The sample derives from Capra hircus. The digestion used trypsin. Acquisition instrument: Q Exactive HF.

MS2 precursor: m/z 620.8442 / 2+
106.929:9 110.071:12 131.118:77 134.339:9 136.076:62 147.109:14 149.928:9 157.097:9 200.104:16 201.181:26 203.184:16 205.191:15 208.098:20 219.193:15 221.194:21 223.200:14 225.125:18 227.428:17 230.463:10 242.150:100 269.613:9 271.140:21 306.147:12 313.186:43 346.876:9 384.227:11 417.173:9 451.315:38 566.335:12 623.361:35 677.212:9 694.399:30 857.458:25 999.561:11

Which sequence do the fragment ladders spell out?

The neutral mass is 1239.674 Da for the 2+ precursor at m/z 620.8442.

The y series is read from the C-terminus and starts from water plus a proton (19.018):
y1 451.315: +432.297 = K(+304.21)
y2 566.335: +115.020 = D
y3 623.361: +57.026 = G
y4 694.399: +71.038 = A
y5 857.458: +163.059 = Y
Beyond the last y ion, up to the whole peptide (MH+): 383.22 = a gap, not read here

Reading the b ions from the N-terminus, with a proton (1.007) as the start:
b2 242.150: +241.143 = a gap, perhaps L/I + Q
b3 313.186: +71.036 = A
b4 384.227: +71.041 = A

Putting the steps together: [gap 241.143]AAYAGDK(itraq8). This is not a full sequence.

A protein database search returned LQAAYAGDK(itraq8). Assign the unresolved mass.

241.143: LQ, 241.143 by calculation
The whole peptide comes to 1239.677 Da, against 1239.674 measured.

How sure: 99%
Ions assigned:
- y1, 451.315
- y2, 566.335
- y3, 623.361
- y4, 694.399
- y5, 857.458
- y7, 999.561
- b2, 242.150
- b3, 313.186
- b4, 384.227
- b2-NH3, 225.125
- internal QAA, 271.140
- Y immonium, 136.076